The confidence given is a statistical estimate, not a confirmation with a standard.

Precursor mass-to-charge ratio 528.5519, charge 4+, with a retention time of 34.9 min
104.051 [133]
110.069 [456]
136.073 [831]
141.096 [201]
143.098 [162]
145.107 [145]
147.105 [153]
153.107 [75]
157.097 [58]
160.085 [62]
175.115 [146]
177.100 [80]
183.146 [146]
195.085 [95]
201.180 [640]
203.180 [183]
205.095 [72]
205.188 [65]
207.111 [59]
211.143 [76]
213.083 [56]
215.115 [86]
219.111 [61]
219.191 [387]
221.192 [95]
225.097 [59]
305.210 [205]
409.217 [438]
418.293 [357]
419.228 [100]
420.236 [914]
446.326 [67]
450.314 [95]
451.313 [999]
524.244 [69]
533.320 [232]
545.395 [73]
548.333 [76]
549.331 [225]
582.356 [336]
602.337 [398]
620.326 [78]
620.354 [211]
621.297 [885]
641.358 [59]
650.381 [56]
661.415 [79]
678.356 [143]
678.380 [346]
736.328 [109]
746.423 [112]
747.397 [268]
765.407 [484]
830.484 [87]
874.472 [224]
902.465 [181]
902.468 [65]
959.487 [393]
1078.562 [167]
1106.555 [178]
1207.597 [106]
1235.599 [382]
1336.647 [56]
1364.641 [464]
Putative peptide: (+304.21)-DISPLLK(+304.21)DPDSFR (0.99)
Modified residues: an iTRAQ 8-plex tag on the N-terminus and an iTRAQ 8-plex tag on K7
Formula: C81[13C]14H155N23[15N]2O28
Monoisotopic mass: 2110.1884 Da
Matched intensity: 27%
Bonds covered: 8 of 12
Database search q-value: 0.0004
Residues the ladder does not order: P4-L5, L6-K7, S11-R13
Annotated peaks:
- 305.210: intact tag
- 409.217: y3
- 420.236: b1
- 524.244: y4
- 533.320: b2
- 602.337: b3-H2O
- 620.354: b3
- 621.297: y5
- 641.358: y8^2+
- 661.415: internal-LK(+304.21)D
- 736.328: y6
- 746.423: y10^2+
- 830.484: b5

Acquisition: Organism(s): Mus musculus. Sample conditions: material: cultured fibroblast cells; time: 24 h treatment; medium: DMEM with 10% fetal bovine serum; mixed in run: normal NIH-3T3 and Ras-transformed NIH-3T3 cells treated with vehicle (DMSO), geldanamycin, PU-H71 or pochoxime A. Protease for the digest: trypsin. The instrument in this experiment was TripleTOF 5600.